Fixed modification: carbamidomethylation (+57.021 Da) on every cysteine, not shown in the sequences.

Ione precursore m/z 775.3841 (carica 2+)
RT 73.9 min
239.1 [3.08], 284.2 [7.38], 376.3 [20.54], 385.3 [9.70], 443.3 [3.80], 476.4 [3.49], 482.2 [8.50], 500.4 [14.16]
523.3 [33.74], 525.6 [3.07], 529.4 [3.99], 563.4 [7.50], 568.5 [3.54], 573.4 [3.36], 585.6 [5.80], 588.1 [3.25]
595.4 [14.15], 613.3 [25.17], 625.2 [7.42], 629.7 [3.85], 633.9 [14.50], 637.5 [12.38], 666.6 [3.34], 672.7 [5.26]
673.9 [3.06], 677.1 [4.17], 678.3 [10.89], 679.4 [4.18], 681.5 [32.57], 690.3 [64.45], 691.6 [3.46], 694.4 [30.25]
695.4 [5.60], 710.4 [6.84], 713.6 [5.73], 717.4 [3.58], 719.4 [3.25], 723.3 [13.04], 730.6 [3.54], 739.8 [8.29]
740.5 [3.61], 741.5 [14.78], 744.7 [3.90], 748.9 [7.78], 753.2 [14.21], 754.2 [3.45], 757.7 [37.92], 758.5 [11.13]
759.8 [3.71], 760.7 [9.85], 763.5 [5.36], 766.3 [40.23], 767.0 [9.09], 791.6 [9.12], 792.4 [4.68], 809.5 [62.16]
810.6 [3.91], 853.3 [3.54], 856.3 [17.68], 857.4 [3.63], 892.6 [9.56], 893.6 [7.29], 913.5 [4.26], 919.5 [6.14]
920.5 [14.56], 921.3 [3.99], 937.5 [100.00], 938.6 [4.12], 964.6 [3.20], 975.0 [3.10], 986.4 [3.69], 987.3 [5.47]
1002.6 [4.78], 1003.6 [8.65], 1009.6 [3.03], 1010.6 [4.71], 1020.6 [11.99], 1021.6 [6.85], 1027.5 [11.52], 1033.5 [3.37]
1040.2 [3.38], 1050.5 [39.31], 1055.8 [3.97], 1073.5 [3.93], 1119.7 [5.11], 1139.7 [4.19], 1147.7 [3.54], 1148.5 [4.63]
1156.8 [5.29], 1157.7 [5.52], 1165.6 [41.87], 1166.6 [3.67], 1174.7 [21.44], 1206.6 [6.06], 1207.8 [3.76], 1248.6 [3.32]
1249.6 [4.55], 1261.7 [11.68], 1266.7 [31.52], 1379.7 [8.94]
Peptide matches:
1) AVLTDIQN(+0.98)GNFSNR	confident, 99%
Mods: deamidation on N8
Molecular formula: C65H104N20O24
Calculated monoisotopic mass: 1548.7532 Da
Backbone bonds with an ion: 12 of 13
From protein: Ketol-acid reductoisomerase (NADP(+)) (ilvC, A6QIQ2)
Stretches of unproven order: N13-R14
Identified fragments:
- 376.3: y(3)
- 385.3: b(4)
- 482.2: b(5)-H2O
- 500.4: b(5)
- 523.3: y(4)
- 595.4: b(6)-H2O
- 613.3: b(6)
- 633.9: y(11)++
- 637.5: y(5)
- 681.5: y(12)-H2O++
- 690.3: y(12)++
- 694.4: y(6)
- 695.4: y(6) iso1
- 739.8: y(13)++
- 741.5: b(7)
- 766.3: parent-H2O++
- 809.5: y(7)
- 810.6: y(7) iso1
- 913.5: b(9)
- 919.5: y(8)-H2O
- 920.5: y(8)-NH3
- 921.3: y(8)-NH3 iso1
- 937.5: y(8)
- 938.6: y(8) iso1
- 1009.6: b(10)-H2O
- 1010.6: b(10)-NH3
- 1027.5: b(10)
- 1033.5: y(9)-NH3
- 1050.5: y(9)
- 1148.5: y(10)-NH3
- 1165.6: y(10)
- 1166.6: y(10) iso1
- 1174.7: b(11)
- 1248.6: y(11)-H2O
- 1261.7: b(12)
- 1266.7: y(11)
- 1379.7: y(12)

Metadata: The sample was prepared from Staphylococcus aureus subsp. aureus str. Newman. Sample details: strain: Newman; material: cells; medium: chemically defined medium without methionine; treatment: methionine addition after methionine deprivation; dose: 10 mM methionine; time: 60 min after methionine addition; method: Orbitrap Elite, label-free. Digestion of the proteins employed trypsin. These are CID spectra. The fragment scans are low resolution (about ±0.5 m/z).